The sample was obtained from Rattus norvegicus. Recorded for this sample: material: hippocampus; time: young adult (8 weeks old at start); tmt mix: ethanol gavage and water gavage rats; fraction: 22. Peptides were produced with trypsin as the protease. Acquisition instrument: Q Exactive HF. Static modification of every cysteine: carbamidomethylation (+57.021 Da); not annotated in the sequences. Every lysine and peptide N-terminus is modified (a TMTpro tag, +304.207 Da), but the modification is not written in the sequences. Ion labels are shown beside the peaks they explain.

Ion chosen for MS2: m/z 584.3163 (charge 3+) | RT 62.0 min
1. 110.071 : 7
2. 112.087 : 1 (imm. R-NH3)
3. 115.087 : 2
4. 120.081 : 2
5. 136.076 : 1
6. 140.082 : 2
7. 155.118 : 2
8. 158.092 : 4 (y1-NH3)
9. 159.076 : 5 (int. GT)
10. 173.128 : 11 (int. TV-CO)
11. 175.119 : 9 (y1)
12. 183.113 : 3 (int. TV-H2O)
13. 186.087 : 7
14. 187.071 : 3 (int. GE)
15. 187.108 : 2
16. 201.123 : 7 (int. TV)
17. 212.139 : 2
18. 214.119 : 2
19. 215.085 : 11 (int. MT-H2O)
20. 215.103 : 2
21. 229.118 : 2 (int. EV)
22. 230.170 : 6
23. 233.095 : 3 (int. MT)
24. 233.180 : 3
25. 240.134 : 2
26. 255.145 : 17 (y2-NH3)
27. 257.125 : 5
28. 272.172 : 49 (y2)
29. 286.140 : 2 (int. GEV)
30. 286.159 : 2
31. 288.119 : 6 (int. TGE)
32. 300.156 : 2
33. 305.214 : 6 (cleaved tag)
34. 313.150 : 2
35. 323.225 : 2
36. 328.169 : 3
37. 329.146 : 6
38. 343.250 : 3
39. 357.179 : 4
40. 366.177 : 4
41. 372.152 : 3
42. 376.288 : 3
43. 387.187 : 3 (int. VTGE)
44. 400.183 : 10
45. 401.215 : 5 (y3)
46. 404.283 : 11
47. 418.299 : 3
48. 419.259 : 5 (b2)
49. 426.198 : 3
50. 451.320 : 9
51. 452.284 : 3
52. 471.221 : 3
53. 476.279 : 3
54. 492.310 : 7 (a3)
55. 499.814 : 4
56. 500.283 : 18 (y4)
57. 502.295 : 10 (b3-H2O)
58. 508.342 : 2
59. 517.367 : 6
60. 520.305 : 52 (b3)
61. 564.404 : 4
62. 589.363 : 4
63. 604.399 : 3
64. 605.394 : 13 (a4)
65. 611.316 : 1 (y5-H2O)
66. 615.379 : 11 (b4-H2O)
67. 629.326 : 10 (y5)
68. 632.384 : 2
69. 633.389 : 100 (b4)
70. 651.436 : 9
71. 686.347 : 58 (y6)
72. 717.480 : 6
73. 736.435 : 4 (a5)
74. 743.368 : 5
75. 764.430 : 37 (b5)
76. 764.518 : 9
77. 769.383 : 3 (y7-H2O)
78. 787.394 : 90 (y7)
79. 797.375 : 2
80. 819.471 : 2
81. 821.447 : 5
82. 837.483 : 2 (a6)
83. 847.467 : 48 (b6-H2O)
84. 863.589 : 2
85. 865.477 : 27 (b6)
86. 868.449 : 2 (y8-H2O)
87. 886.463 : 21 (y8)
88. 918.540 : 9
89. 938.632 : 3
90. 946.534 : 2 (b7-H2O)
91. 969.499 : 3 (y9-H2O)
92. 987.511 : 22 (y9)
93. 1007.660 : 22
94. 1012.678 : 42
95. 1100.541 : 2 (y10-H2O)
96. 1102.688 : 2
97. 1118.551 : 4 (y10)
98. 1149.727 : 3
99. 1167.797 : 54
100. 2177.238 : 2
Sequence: GGTLMTVTGEVEPR
Estimated probability: 99%
Modified residues: only the fixed ones; Precursor error: +0.9 ppm; Matched intensity: 68%; Cleavages seen: 12 of 13; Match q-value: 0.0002; Order taken from the database: G1-G2